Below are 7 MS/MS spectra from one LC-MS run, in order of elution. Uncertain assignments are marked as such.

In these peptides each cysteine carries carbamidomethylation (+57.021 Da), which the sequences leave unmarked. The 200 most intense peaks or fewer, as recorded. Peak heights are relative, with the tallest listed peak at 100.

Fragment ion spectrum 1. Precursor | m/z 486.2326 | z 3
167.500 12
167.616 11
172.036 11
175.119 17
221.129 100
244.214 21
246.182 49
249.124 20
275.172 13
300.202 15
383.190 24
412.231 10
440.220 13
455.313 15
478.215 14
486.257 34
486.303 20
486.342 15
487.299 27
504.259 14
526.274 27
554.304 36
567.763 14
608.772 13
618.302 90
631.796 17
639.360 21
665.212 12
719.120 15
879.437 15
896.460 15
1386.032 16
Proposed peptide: IQDGM[+15.9949]QEINHQK 0.90
Cleavages seen: 5 of 11
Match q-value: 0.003
Measured neutral mass: 1455.676 Da
Explained peaks:
y4: 526.274
y5: 639.360
y7: 896.460
y7-NH3: 879.437
y7-NH3²⁺: 440.220
y2: 275.172
y3: 412.231

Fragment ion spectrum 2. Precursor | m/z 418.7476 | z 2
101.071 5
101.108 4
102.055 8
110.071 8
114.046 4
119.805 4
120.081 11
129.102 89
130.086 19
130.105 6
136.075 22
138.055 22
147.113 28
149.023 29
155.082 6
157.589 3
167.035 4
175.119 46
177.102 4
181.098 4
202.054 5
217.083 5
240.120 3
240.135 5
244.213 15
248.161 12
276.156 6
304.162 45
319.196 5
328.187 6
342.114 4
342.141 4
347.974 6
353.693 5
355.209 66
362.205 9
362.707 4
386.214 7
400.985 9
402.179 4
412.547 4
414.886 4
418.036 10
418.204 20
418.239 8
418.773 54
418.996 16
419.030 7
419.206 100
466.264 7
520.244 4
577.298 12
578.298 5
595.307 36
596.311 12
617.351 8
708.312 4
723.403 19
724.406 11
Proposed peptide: LKEFATK 0.98
Cleavages seen: 6 of 6
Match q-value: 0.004
Measured neutral mass: 835.481 Da
Explained peaks:
y1-H2O: 129.102
y5: 595.307
y1: 147.113
y6: 723.403
y1-NH3: 130.086
y2: 248.161
y5-H2O: 577.298
y5 M+1: 596.311
y6 M+1: 724.406
immonium F: 120.081
y6²⁺: 362.205
immonium E: 102.055
y4: 466.264
y1-H2O M+1: 130.105
y6-NH3²⁺: 353.693
y5-H2O M+1: 578.298
y3: 319.196
y6²⁺ M+1: 362.707
immonium K: 101.108

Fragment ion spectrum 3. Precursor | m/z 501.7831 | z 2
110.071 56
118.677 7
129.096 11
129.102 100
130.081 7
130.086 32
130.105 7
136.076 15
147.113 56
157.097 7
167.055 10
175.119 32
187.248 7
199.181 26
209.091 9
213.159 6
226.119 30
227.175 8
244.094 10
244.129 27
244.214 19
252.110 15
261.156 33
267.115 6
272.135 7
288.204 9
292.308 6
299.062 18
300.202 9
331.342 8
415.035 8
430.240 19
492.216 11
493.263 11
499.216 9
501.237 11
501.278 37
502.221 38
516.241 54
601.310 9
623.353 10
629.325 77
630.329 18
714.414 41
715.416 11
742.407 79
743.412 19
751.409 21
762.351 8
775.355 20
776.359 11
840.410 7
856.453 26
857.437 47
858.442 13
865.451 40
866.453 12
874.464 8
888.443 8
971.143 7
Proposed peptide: KDQELKNK 0.40; or RTEEILNK 0.30
Measured neutral mass: 1001.552 Da
Explained peaks under the best match:
y1-H2O: 129.102
b6: 742.407
y1: 147.113
y7-NH3: 857.437
a6: 714.414
y2: 261.156
y1-NH3: 130.086
b2-H2O: 226.119
b2: 244.129
b7: 856.453
b6 M+1: 743.412
y7-NH3 M+1: 858.442
a6 M+1: 715.416
y7: 874.464
y1-H2O M+1: 130.105

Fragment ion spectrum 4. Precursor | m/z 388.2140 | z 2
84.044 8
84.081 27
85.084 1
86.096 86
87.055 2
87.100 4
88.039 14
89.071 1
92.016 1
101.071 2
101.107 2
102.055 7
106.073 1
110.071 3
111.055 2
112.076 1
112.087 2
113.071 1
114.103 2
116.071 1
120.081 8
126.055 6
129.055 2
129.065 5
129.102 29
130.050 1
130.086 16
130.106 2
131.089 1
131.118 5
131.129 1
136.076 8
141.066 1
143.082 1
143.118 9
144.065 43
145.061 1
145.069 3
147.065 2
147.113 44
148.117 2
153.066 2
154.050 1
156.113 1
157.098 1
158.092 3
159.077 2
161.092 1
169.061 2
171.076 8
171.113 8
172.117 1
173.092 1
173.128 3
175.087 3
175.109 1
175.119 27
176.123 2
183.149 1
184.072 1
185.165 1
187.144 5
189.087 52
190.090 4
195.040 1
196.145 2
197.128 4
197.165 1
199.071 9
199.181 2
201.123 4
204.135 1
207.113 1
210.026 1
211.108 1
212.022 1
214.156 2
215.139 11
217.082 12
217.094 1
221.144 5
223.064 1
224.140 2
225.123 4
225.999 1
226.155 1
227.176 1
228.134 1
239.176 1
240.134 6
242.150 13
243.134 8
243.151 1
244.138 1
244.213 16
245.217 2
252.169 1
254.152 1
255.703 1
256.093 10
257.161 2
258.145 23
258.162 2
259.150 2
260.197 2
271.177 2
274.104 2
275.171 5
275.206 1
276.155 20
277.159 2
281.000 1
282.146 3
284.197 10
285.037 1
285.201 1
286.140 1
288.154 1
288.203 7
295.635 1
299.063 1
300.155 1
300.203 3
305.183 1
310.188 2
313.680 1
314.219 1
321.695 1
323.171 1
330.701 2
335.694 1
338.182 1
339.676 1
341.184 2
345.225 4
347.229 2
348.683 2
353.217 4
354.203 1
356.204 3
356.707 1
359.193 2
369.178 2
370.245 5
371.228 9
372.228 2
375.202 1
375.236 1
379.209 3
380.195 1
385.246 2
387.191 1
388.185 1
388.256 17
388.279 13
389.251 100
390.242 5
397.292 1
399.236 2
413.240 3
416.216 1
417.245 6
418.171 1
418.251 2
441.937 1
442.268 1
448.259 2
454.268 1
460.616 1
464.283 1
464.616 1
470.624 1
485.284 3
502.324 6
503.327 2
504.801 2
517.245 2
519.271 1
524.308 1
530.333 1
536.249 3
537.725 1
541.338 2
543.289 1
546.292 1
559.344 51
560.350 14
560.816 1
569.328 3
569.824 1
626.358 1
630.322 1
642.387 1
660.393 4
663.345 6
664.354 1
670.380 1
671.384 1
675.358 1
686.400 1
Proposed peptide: DTGILEK 0.70
Measured neutral mass: 774.413 Da
Explained peaks:
immonium L/I: 86.096
a2: 189.087
y5: 559.344
y1: 147.113
y1-H2O: 129.102
immonium K-NH3: 84.081
y2-H2O: 258.145
y2: 276.155
y1-NH3: 130.086
a1: 88.039
y5 M+1: 560.350
b2: 217.082
internal LE-CO: 215.139
b3-H2O: 256.093
internal GIL: 284.197
b2-H2O: 199.071
y3-H2O: 371.228
internal GI-CO: 143.118
internal LE: 243.134
immonium E-H2O: 84.044
internal GI: 171.113
immonium E: 102.055
y4: 502.324
internal LE-H2O: 225.123
a2 M+1: 190.090
immonium L/I M+1: 87.100
y6: 660.393
internal GILE: 413.240
parent-H2O²⁺: 379.209
b3: 274.104
y3-H2O M+1: 372.228
internal TGIL: 385.246
y4 M+1: 503.327
internal TG: 159.077
y6²⁺: 330.701
b4-H2O: 369.178
y2-H2O M+1: 259.150
y2 M+1: 277.159
immonium K: 101.107
y1-H2O M+1: 130.106
internal IL-CO: 199.181
y1 M+1: 148.117
y5-H2O: 541.338
internal TG-H2O: 141.066
y6-H2O: 642.387
immonium K-NH3 M+1: 85.084
internal IL: 227.176
internal GI M+1: 172.117
y1-NH3 M+1: 131.089
y6-H2O²⁺: 321.695
internal LE M+1: 244.138
internal GIL M+1: 285.201

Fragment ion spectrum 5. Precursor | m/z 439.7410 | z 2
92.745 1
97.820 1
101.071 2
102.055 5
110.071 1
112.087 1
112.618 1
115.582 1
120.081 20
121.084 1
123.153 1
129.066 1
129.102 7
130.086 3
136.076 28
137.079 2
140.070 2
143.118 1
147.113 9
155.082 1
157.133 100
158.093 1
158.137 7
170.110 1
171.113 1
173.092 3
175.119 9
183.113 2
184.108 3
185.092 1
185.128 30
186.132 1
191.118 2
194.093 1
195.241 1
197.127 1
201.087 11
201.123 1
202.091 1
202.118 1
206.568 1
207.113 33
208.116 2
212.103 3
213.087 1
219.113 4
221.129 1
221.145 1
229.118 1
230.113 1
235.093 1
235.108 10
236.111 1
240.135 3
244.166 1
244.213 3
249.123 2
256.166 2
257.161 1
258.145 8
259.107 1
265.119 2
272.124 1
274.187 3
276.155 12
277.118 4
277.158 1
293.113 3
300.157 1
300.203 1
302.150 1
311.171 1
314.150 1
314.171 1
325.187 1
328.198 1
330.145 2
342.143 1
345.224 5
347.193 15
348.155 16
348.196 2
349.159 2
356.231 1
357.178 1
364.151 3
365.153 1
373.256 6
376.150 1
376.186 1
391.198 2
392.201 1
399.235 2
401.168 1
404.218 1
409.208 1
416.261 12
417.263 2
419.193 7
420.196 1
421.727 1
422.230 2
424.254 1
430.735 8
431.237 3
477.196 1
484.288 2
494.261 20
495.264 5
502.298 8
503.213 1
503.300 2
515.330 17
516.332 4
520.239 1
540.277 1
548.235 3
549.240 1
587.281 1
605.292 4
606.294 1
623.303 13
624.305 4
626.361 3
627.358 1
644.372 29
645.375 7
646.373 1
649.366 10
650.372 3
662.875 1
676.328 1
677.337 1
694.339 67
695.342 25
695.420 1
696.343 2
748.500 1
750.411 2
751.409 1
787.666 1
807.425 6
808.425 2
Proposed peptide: AYEVAGIR 0.95
Cleavages seen: 6 of 7
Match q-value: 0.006
Measured neutral mass: 877.467 Da
Explained peaks:
a2: 207.113
y6: 644.372
immonium Y: 136.076
y5: 515.330
y4: 416.261
b2: 235.108
y1: 175.119
parent-H2O²⁺: 430.735
y6 M+1: 645.375
y3: 345.224
immonium E: 102.055
y5 M+1: 516.332
y6-H2O: 626.361
parent-H2O²⁺ M+1: 431.237
b3: 364.151
a2 M+1: 208.116
y4-NH3: 399.235
immonium Y M+1: 137.079
y4 M+1: 417.263
y1-NH3: 158.093
y3-NH3: 328.198
y7²⁺: 404.218
b2 M+1: 236.111
y6 M+2: 646.373
internal EVAG: 357.178
b3 M+1: 365.153
internal EVA: 300.157
immonium R-NH3: 112.087
Probable second peptide in the scan: ALAEFAEK (2+), giving y1 147.113, b2 185.128, b3 256.166, y2 276.155, y3 347.193, y4 494.261, y5 623.303, y6 694.339, y7 807.425

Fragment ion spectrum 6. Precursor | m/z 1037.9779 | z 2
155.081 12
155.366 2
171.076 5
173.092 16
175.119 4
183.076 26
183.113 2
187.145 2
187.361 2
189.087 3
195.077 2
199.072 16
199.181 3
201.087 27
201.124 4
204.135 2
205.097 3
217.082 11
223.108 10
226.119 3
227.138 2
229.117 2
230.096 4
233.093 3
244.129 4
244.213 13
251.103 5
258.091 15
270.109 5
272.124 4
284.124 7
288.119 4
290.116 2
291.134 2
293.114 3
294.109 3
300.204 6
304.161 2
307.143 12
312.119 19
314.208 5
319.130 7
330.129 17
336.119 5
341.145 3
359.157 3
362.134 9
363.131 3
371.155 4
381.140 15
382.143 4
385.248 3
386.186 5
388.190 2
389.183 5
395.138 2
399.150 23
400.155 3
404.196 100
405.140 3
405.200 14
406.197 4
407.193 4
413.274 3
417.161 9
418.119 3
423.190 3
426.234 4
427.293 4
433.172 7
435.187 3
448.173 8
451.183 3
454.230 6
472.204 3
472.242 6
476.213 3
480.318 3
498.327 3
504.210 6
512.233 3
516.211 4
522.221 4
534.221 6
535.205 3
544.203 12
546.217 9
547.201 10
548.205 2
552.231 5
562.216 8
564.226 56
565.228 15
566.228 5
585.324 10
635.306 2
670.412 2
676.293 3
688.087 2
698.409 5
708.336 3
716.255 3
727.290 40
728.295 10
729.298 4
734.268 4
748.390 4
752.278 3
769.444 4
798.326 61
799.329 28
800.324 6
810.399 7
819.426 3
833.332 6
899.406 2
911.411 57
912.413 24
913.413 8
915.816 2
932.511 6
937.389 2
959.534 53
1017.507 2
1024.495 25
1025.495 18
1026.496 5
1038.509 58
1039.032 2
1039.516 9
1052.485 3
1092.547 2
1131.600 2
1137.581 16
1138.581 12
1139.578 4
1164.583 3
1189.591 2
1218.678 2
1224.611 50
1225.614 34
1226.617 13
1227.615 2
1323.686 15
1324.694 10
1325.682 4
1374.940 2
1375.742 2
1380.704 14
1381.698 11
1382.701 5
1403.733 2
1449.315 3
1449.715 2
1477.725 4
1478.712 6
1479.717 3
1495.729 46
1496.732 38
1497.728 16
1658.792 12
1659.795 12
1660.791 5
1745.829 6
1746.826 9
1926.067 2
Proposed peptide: EAESYNGVSLIIAYCPCK isolated at M+1 0.90
Cleavages seen: 14 of 17
Measured neutral mass: 2073.941 Da (M+1 peak)
Explained peaks:
y3: 404.196
y6: 798.326
y7: 911.411
y4: 564.226
y10: 1224.611
y5: 727.290
y10 M+1: 1225.614
y6 M+1: 799.329
b2: 201.087
b2-H2O: 183.076
y8: 1024.495
y7 M+1: 912.413
b4-H2O: 399.150
b3-H2O: 312.119
y8 M+1: 1025.495
b3: 330.129
a2: 173.092
y9: 1137.581
internal ES-H2O: 199.072
internal CP: 258.091
y11: 1323.686
y4 M+1: 565.228
y12: 1380.704
y3 M+1: 405.200
y10 M+2: 1226.617
y2: 307.143
y9 M+1: 1138.581
internal ES: 217.082
y12 M+1: 1381.698
y11 M+1: 1324.694
internal SY-CO: 223.108
y4-NH3: 547.201
y5 M+1: 728.295
y4-H2O: 546.217
b4: 417.161
y7 M+2: 913.413
b5-H2O: 562.216
b8-NH3: 833.332
y3-H2O: 386.186
y12 M+2: 1382.701
internal SY: 251.103
y8 M+2: 1026.496
y4 M+2: 566.228
internal SLI: 314.208
internal AES-H2O: 270.109
internal CP-CO: 230.096
b7-NH3: 734.268
internal SLII: 427.293
internal AES: 288.119
internal SL: 201.124
y5 M+2: 729.298
internal GVS: 244.129
y13-NH3: 1477.725
y9 M+2: 1139.578
internal CPC: 418.119
internal SY-H2O: 233.093
internal AESY: 451.183
internal VSLI: 413.274
internal ES-CO: 189.087
internal GVS-H2O: 226.119
b4-H2O M+1: 400.155
y4-NH3 M+1: 548.205
y2-NH3: 290.116
y10 M+3: 1227.615
internal AYC: 395.138
b9: 937.389
internal SL-H2O: 183.113

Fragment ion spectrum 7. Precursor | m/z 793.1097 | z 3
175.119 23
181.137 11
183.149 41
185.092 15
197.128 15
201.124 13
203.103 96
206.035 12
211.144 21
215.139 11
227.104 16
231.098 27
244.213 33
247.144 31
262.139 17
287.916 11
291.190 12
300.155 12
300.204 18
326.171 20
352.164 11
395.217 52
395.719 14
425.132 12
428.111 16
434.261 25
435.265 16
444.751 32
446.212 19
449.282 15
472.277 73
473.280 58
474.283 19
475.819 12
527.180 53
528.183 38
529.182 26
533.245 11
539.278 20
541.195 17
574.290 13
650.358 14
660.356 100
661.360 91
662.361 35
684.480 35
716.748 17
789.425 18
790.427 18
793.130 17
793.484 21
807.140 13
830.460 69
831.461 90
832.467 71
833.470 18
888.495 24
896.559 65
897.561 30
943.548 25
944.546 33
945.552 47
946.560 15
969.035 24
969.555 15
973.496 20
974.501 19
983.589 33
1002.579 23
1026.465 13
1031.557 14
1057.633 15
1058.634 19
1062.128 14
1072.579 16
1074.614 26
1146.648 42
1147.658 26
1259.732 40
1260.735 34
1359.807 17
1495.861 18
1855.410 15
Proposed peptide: TEPIDNVIHVLYSPDGIILLR 0.90
Cleavages seen: 9 of 20
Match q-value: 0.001
Measured neutral mass: 2376.307 Da
Explained peaks:
a2: 203.103
y8: 896.559
y10: 1146.648
y11: 1259.732
y6: 684.480
y11 M+1: 1260.735
y9: 983.589
y8 M+1: 897.561
b2: 231.098
y10 M+1: 1147.658
y17²⁺: 969.035
y1: 175.119
internal PID: 326.171
y13: 1495.861
a3: 300.155

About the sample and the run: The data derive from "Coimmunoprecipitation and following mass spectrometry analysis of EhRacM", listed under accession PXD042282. Source species: Entamoeba histolytica HM-1:IMSS. Digested with trypsin. MS/MS acquired on Orbitrap Fusion Lumos.